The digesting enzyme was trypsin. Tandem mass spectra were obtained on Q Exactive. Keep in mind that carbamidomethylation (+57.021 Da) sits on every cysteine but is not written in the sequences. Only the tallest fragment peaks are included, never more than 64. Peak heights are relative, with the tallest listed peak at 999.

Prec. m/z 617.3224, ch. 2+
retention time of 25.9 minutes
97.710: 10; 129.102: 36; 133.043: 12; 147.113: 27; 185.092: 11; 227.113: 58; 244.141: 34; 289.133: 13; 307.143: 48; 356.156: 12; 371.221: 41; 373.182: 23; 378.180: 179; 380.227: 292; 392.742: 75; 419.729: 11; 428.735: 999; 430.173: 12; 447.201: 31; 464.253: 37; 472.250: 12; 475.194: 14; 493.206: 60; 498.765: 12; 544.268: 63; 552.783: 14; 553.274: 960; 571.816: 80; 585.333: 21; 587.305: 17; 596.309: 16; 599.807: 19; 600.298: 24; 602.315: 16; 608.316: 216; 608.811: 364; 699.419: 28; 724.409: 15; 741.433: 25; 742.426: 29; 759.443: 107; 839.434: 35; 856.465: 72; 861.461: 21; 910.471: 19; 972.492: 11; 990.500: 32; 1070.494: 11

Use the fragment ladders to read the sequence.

The neutral mass is 1232.630 Da for the 2+ precursor at m/z 617.3224.

The y series goes from the C-terminus, and its starting value is water plus a proton (19.018):
y1 147.113: +128.095 = K
y2 307.143: +160.030 = C(+57.02)
y3 378.180: +71.037 = A
y4 493.206: +115.026 = tentatively D
y ion 861.461: +368.255 = a gap, not read here
y ion 990.500: +129.039 = E
Step from the final y ion to the whole peptide (MH+): 243.14 = a gap that fits D + K, or R + S (order open)

b series (read from the N-terminus; start 1.007, a proton):
b2 244.141: +243.134 = a gap that fits D + K, or R + S (order open)
b3 373.182: +129.041 = E
b4 472.250: +99.068 = V
b5 585.333: +113.083 = L/I
b6 741.433: +156.100 = R
b7 856.465: +115.032 = tentatively D
Going from the last b ion to the whole peptide (MH+ minus water): 359.16 = a gap, not read here

Reading, N- to C-terminus: <243.134>EVLR<115.032>ACK (unresolved stretches are given as masses). Read L as L or I.

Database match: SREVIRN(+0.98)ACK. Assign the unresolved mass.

243.134 Da is SR, whose residues add up to 243.133.
115.032 Da is N(+0.98), whose residues add up to 115.027.
Its calculated mass is 1232.630 Da, and the precursor gives 1232.630.

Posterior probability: 99%
Peaks accounted for: 147.11 [y1 +K]; 307.14 [y2 +C]; 378.18 [y3 +A]; 493.21 [y4 +N(+0.98)]; 861.46 [y7 +VIR]; 990.50 [y8 +E]; 244.14 [b2 +SR]; 373.18 [b3 +E]; 472.25 [b4 +V]; 585.33 [b5 +I]; 741.43 [b6 +R]; 371.22 [b6^2+]; 856.47 [b7 +N(+0.98)]; 428.74 [b7^2+]; 464.25 [b8^2+ +A]; 544.27 [b9^2+ +C]; 129.10 [y1-H2O]; 289.13 [y2-H2O]; 475.19 [y4-H2O]; 972.49 [y8-H2O]; 227.11 [b2-NH3]; 356.16 [b3-NH3]; 724.41 [b6-NH3]; 839.43 [b7-NH3]; 419.73 [b7-H2O^2+]; 910.47 [b8-NH3]; 1070.49 [b9-NH3]; 608.32 [precursor-H2O^2+]; 608.81 [precursor-NH3^2+]; 133.04 [immonium C(cam)]